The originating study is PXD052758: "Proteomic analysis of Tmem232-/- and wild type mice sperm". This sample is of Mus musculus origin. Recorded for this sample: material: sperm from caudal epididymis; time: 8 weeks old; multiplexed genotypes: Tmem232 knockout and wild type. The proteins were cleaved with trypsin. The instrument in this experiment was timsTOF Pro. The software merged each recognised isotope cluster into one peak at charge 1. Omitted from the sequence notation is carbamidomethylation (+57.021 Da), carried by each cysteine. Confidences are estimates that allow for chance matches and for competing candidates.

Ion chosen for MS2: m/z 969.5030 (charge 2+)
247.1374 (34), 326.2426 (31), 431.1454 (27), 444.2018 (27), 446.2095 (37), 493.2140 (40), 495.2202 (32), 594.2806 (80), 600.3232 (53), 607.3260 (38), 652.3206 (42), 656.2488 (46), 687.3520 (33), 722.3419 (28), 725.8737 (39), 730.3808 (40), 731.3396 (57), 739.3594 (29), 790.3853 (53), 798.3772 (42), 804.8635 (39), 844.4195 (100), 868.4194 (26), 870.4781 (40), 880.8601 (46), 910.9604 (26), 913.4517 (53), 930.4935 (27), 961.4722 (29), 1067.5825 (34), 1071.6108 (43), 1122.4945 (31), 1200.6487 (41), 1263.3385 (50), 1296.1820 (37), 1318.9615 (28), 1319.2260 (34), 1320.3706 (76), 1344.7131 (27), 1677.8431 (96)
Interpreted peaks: 594.28 y5 | 731.34 y6 +H | 844.42 y7 +L | 600.32 y10²⁺ +ELI | 1677.84 y14 | 739.36 b6 | 868.42 b7 +E | 1344.71 b11
First choice: IFVESYELILHEGNFK
Chance of being right: 0.90
Mods: none
Molecular formula: C92H136N20O26
Error: -1.0 ppm
Intensity explained: 28%
Bond coverage: 6 of 15
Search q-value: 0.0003
Source protein: Mucin-2 (Muc5b, E9Q5I3)
Organism: Mus musculus
Observed mass: 1936.991 Da